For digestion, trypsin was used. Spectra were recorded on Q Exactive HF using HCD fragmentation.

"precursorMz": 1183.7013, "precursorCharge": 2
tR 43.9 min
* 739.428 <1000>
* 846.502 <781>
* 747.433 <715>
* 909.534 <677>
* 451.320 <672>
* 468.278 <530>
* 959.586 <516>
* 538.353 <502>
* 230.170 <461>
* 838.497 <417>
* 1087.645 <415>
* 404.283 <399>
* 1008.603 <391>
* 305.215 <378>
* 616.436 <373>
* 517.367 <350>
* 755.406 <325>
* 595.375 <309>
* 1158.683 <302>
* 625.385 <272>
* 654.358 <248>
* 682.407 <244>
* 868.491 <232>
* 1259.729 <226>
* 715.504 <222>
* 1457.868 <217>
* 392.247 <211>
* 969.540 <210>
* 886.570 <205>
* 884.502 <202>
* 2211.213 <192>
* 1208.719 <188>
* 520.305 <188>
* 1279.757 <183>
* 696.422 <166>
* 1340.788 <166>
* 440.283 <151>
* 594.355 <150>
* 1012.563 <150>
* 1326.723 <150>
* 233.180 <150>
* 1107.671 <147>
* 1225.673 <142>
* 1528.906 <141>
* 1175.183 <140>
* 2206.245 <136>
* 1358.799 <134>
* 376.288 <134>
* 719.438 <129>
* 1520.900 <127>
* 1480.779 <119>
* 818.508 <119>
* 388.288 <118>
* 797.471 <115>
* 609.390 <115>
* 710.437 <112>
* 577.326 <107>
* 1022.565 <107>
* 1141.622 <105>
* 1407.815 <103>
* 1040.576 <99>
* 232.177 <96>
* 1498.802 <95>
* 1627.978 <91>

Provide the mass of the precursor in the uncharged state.
2365.388 Da; that is (m/z − 1.00728) times 2.

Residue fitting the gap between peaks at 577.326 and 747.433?
Gap of 170.107 observed, consistent with residue mass 170.106 for lysine (K) with acetylation.

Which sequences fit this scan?
[TMTpro]-SQGK[Acetyl]VLQATVVAVGSGSK[TMTpro]
Match confidence: 90%

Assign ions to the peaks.
| m/z | ion |
|---|---|
| 305.215 | intact tag |
| 392.247 | b1 |
| 451.320 | y1 |
| 520.305 | b2 |
| 538.353 | y2 |
| 577.326 | b3 |
| 595.375 | y3 |
| 682.407 | y4 |
| 719.438 | a4 |
| 739.428 | y5 |
| 747.433 | b4 |
| 818.508 | a5 |
| 838.497 | y6 |
| 846.502 | b5 |
| 909.534 | y7 |
| 959.586 | b6 |
| 1008.603 | y8 |
| 1087.645 | b7 |
| 1107.671 | y9 |
| 1158.683 | b8 |
| 1175.183 | precursor-NH3^2 |
| 1208.719 | y10 |
| 1259.729 | b9 |
| 1279.757 | y11 |
| 1340.788 | b10-H2O |
| 1358.799 | b10 |
| 1407.815 | y12 |
| 1457.868 | b11 |
| 1520.900 | y13 |
| 1528.906 | b12 |
| 1627.978 | b13 |

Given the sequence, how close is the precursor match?
Calc. m/z 1183.6986, error +2.3 ppm.

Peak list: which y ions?
y1, y2, y3, y4, y5, y6, y7, y8, y9, y10, y11, y12 and y13.